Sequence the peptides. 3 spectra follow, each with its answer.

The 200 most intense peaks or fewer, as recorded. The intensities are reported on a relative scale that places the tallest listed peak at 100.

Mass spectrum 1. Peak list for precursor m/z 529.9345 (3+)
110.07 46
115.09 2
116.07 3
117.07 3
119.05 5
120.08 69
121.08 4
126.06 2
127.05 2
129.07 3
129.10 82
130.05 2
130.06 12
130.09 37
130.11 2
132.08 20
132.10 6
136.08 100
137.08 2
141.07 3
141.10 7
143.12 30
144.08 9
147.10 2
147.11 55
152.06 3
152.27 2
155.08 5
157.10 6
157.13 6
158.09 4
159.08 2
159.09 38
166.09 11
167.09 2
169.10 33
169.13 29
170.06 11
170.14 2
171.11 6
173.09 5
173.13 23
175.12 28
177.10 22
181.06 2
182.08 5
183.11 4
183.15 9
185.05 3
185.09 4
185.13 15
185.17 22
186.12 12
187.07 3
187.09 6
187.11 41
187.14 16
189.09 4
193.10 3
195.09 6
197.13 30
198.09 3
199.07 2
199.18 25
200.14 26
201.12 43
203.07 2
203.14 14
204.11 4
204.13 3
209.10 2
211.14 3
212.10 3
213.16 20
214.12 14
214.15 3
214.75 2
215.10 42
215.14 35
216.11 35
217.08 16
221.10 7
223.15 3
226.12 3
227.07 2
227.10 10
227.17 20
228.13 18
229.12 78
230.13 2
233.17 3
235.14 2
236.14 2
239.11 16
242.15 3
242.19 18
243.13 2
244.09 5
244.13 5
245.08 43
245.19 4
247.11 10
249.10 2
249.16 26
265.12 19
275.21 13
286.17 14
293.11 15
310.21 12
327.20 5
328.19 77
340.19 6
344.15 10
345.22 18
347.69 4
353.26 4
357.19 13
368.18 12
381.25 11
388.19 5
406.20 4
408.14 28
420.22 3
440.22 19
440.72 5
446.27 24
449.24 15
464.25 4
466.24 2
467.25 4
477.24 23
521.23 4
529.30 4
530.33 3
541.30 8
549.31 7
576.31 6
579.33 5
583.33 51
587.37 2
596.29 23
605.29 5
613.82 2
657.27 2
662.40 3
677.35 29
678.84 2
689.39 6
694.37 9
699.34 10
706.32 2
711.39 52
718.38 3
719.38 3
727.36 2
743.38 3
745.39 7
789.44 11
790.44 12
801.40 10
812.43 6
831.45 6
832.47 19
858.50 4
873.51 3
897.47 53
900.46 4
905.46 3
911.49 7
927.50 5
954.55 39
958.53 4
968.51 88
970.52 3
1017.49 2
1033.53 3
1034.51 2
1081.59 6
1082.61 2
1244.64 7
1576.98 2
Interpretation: VDEYLAWQHTGLR
How sure: very strong
Lower-ranked matches: none in contention
Backbone bonds with an ion: 10 of 12
Peak identities:
* 110.07 = imm(H)
* 136.08 = imm(Y)
* 137.08 = imm(Y) 13C
* 158.09 = y1-NH3
* 159.09 = imm(W)
* 175.12 = y1
* 187.11 = a2
* 215.10 = b2
* 344.15 = b3
* 345.22 = y3
* 347.69 = y6-NH3++
* 388.19 = internal EYL-H2O
* 406.20 = internal EYL
* 408.14 = internal DEY
* 440.72 = y7-NH3++
* 446.27 = y4
* 449.24 = y7++
* 521.23 = internal DEYL
* 541.30 = y9++
* 583.33 = y5
* 613.82 = y10-H2O++
* 678.84 = y11-NH3++
* 694.37 = y6-NH3
* 711.39 = y6
* 897.47 = y7
* 968.51 = y8
* 1081.59 = y9
* 1244.64 = y10

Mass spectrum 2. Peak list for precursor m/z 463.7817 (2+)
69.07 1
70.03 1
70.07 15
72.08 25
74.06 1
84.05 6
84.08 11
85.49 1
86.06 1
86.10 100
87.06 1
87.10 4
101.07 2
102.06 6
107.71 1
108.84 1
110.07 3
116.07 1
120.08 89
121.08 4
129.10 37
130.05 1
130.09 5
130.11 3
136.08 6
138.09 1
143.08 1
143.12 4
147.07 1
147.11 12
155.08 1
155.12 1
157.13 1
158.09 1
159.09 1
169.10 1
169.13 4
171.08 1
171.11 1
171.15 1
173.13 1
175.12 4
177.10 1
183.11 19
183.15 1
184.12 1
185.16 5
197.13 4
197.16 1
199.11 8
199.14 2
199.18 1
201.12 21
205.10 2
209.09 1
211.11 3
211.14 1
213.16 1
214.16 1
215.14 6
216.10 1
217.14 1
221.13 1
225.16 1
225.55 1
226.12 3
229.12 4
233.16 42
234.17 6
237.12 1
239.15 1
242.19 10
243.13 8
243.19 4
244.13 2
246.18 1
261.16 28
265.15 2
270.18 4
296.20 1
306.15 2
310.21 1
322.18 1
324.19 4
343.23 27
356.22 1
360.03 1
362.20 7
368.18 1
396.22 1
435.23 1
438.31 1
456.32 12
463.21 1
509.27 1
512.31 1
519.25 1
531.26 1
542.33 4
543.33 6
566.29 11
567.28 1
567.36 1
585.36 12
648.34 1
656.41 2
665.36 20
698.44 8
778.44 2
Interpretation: EVIELPVK
How sure: very strong
Lower-ranked matches: none in contention
Backbone bonds with an ion: 6 of 7
Peak identities:
* 70.07 = imm(P)
* 72.08 = imm(V)
* 84.05 = imm(E-H2O)
* 84.08 = imm(K-NH3)
* 86.10 = imm(L/I)
* 87.10 = imm(L/I) 13C
* 102.06 = a1
* 129.10 = y1-H2O
* 130.09 = y1-NH3
* 130.11 = y1-H2O 13C
* 147.11 = y1
* 169.13 = internal PV-CO
* 183.15 = internal LP-CO
* 185.16 = internal VI-CO
* 197.13 = internal PV
* 201.12 = a2
* 211.11 = b2-H2O
* 211.14 = internal LP
* 213.16 = internal VI
* 215.14 = internal IE-CO
* 229.12 = b2
* 243.13 = internal IE
* 246.18 = y2
* 310.21 = internal LPV
* 324.19 = b3-H2O
* 343.23 = y3
* 356.22 = internal IEL
* 438.31 = y4-H2O
* 456.32 = y4
* 585.36 = y5
* 698.44 = y6

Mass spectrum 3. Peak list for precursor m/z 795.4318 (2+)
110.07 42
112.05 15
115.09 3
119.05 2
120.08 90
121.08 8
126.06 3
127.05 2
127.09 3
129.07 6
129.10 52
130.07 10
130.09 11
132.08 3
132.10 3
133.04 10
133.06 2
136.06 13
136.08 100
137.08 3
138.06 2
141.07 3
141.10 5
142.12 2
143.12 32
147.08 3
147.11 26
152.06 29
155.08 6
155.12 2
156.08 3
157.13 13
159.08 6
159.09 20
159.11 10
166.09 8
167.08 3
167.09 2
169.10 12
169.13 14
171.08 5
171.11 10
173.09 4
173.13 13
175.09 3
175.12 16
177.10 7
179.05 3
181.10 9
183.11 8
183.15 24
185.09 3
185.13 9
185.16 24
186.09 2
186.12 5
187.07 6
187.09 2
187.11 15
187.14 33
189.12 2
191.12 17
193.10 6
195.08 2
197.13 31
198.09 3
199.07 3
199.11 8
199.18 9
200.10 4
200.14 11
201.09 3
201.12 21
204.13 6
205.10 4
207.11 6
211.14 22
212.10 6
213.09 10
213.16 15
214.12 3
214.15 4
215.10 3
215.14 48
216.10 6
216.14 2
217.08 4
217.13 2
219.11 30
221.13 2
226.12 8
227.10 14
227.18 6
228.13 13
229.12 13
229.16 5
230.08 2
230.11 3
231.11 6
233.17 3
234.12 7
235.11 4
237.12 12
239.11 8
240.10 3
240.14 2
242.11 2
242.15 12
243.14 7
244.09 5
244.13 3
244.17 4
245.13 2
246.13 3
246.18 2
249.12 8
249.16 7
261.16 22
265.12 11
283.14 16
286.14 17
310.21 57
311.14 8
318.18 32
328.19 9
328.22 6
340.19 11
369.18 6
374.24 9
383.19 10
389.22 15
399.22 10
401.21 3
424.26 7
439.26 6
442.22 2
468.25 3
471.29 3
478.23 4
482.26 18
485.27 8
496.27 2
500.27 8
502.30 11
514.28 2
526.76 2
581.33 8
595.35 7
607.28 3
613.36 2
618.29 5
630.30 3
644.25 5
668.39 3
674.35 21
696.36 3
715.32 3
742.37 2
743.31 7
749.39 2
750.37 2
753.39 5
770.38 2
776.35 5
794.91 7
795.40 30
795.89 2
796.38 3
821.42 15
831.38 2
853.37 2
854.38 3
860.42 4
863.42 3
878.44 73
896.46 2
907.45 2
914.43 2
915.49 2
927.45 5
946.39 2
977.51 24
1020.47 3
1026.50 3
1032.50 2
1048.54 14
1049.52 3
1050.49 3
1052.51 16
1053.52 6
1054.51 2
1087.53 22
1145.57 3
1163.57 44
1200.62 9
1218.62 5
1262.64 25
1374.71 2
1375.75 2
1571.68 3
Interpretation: LTIVDAVGFGDQINK
How sure: very strong
Lower-ranked matches: none in contention
Backbone bonds with an ion: 12 of 14
Peak identities:
* 120.08 = imm(F)
* 121.08 = imm(F) 13C
* 129.10 = y1-H2O
* 130.09 = y1-NH3
* 147.11 = y1
* 187.14 = a2
* 197.13 = b2-H2O
* 215.14 = b2
* 216.14 = b2 13C
* 228.13 = internal AVG
* 244.13 = y2-NH3
* 261.16 = y2
* 286.14 = internal VDA
* 310.21 = b3-H2O
* 328.19 = internal IVD
* 328.22 = b3
* 374.24 = y3
* 399.22 = internal IVDA
* 485.27 = y4-NH3
* 502.30 = y4
* 595.35 = b6-H2O
* 613.36 = b6
* 674.35 = y6
* 821.42 = y7
* 860.42 = y8-H2O
* 878.44 = y8
* 977.51 = y9
* 1048.54 = y10
* 1145.57 = y11-H2O
* 1163.57 = y11
* 1262.64 = y12

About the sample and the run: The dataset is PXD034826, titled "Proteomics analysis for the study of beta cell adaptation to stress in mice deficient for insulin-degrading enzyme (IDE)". Species of origin: Mus musculus. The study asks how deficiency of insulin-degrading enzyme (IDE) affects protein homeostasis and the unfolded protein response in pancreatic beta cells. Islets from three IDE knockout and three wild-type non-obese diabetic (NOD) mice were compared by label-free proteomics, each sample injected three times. Peptides were generated by digestion with trypsin. Mass spectrometer: timsTOF. Where isotope peaks gave a fragment's charge, it was converted to its singly charged m/z.